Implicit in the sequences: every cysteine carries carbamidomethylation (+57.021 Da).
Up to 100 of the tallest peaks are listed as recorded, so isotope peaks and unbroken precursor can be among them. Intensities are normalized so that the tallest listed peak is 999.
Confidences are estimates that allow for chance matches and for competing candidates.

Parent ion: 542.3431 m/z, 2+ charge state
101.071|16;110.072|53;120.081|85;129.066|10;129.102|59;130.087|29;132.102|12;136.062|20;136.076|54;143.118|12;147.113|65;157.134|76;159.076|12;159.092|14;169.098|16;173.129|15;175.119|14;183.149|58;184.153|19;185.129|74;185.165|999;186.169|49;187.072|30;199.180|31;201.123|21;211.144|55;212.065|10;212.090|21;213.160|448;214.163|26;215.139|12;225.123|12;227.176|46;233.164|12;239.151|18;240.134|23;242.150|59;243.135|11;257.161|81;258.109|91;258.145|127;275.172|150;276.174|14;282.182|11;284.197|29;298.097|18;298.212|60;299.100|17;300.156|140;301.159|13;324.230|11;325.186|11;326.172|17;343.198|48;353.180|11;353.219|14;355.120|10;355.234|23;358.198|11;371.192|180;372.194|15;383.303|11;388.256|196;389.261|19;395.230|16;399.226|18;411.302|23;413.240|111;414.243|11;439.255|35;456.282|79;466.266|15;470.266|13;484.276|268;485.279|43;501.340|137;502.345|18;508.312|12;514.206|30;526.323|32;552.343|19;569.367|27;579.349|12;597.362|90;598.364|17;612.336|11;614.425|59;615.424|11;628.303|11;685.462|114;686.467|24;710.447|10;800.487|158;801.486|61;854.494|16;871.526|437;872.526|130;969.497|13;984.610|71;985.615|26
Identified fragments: 101.071 (imm(Q)) | 129.102 (y1-H2O) | 130.087 (y1-NH3) | 147.113 (y1) | 157.134 (LA-CO internal) | 159.076 (AD-CO internal) | 185.129 (LA internal) | 185.165 (a2) | 186.169 (a2 isotope) | 187.072 (AD internal) | 199.180 (LL-CO internal) | 213.160 (b2) | 214.163 (b2 isotope) | 227.176 (LL internal) | 242.150 (IQ internal) | 257.161 (y2-H2O) | 258.109 (ADA internal) | 258.145 (y2-NH3) | 275.172 (y2) | 276.174 (y2 isotope) | 284.197 (b3) | 298.212 (ALL internal) | 300.156 (LAD internal) | 301.159 (LAD internal isotope) | 355.234 (LIQ internal) | 371.192 (LADA internal) | 372.194 (LADA internal isotope) | 388.256 (y3) | 389.261 (y3 isotope) | 399.226 (b4) | 413.240 (DALL internal) | 414.243 (DALL internal isotope) | 470.266 (b5) | 501.340 (y4) | 502.345 (y4 isotope) | 614.425 (y5) | 615.424 (y5 isotope) | 685.462 (y6) | 686.467 (y6 isotope) | 800.487 (y7) | 801.486 (y7 isotope) | 854.494 (y8-NH3) | 871.526 (y8) | 872.526 (y8 isotope) | 984.610 (y9) | 985.615 (y9 isotope)
Rank 1: VLADALLIQK, very strong
Chemical formula: C50H90N12O14
Matched intensity: 75%
Bonds covered: 9 of 9
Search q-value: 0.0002
Protein: Chorismate synthase ARO2 (ARO2, P28777)
Organism: Saccharomyces cerevisiae

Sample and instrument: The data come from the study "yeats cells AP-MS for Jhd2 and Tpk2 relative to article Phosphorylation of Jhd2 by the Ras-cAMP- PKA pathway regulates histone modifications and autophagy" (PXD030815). The sample was prepared from Saccharomyces cerevisiae. Conditions of this sample: material: affinity-purified protein complexes from cell lysate; medium: YPD rich medium; time: grown to OD600 1.0; extract: anti-FLAG or IgG bead affinity purification, on-bead trypsin digest. Digestion of the proteins employed trypsin. Acquisition details: instrument Q Exactive HF, fragmentation HCD.